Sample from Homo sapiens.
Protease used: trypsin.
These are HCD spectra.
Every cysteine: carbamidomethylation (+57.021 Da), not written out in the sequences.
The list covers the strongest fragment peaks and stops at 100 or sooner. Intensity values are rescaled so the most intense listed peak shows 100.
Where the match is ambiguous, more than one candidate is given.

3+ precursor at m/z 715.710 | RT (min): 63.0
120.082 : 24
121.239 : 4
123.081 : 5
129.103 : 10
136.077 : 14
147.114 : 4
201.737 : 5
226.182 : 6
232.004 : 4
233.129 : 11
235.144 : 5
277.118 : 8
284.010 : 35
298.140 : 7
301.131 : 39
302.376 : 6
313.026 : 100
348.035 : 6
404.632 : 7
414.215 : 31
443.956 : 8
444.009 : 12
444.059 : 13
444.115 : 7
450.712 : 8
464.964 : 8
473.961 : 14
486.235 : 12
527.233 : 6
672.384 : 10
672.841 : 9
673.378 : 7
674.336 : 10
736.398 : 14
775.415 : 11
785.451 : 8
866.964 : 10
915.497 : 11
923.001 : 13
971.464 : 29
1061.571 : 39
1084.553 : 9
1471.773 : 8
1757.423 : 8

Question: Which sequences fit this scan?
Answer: YHLPYPEAIFEISYFKK (99%)

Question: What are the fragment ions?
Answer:
1061.571 → y8
301.131 → b2
414.215 → b3
971.464 → b8
120.082 → imm(F)
736.398 → y12^2
136.077 → imm(Y)
923.001 → y15^2
486.235 → b8^2
672.384 → y5
674.336 → b5
129.103 → y1-H2O
1084.553 → b9
1471.773 → y12
277.118 → int. FE
785.451 → y6
450.712 → b7^2
298.140 → int. PEA
147.114 → y1

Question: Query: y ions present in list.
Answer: y1, y5, y6, y8, y12 and y15.

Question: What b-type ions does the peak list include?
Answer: b2, b3, b5, b7, b8 and b9.

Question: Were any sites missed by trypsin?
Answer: Missed sites: 1, after K16.